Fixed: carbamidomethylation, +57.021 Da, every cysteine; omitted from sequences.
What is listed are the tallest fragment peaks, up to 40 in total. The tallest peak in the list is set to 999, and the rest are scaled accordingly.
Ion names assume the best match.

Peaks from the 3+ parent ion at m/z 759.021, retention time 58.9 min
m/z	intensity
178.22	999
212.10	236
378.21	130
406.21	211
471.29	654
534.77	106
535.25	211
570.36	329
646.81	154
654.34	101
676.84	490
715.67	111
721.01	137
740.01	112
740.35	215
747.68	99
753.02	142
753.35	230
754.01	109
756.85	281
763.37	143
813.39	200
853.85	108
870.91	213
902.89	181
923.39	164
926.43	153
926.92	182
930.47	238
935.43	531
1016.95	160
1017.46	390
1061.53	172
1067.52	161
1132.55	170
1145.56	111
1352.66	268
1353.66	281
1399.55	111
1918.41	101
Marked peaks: 471.29 -> y4, 570.36 -> y5, 930.47 -> y8, 1067.52 -> y9, 1352.66 -> y12, 676.84 -> y12(2+), 756.85 -> y13(2+), 813.39 -> y14(2+), 870.91 -> y15(2+), 935.43 -> y16(2+), 1016.95 -> y17(2+), 406.21 -> b2, 535.25 -> b3, 763.37 -> b5, 923.39 -> b6, 902.89 -> b14(2+), 926.43 -> y16-18(2+), 926.92 -> y16-17(2+), 378.21 -> a2, 753.02 -> precursor-18(3+), 753.35 -> precursor-17(3+), 212.10 -> PN internal, 1353.66 -> y12 isotope
Best candidate: K[+114.0429]YEDICPSTHNMDVPNIK
Chance of being right: 99%
Formula: C96H151N27O33S2
Explained intensity: 64%
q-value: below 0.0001
Order taken from the database: P7-T9, N11-D13, P15-K18

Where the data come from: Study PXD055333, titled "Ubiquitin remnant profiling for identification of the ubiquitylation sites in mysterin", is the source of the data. In terms of species, the sample is from Homo sapiens. Recorded for this sample: strain: HEK293T; material: cells; genotype: mysterin wild type overexpression; extract: K-ε-GG ubiquitin remnant peptide enrichment. Digestion enzyme: trypsin. Acquisition details: instrument Orbitrap Fusion Lumos, fragmentation HCD.